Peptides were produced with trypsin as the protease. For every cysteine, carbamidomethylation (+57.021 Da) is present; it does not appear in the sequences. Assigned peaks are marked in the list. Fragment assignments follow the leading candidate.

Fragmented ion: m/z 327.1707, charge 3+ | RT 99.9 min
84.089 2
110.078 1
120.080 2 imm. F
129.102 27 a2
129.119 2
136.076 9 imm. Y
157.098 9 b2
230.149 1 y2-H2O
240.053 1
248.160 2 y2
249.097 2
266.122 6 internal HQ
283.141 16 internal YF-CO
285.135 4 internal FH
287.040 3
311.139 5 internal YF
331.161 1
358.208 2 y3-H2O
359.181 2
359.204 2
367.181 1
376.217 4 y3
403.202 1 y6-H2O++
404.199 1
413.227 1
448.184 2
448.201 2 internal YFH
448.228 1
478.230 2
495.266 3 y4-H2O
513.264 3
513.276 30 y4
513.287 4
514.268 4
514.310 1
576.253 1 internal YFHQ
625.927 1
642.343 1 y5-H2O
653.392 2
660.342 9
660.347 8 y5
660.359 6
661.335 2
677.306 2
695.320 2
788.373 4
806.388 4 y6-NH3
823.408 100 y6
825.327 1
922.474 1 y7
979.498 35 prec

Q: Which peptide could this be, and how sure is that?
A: GVYFHQTK
Estimated probability: 99%

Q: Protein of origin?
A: ABC transporter substrate-binding protein (F7209_04490, A0ABD6HIP5, Helicobacter pylori), residues 116 to 123 (not unique: other genes encoding it, 32).

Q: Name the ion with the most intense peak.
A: You are looking at y6 at m/z 823.408, which corresponds to the last 6 residues (YFHQTK), charge 1+.

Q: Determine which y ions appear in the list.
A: y2, y3, y4, y5, y6 and y7.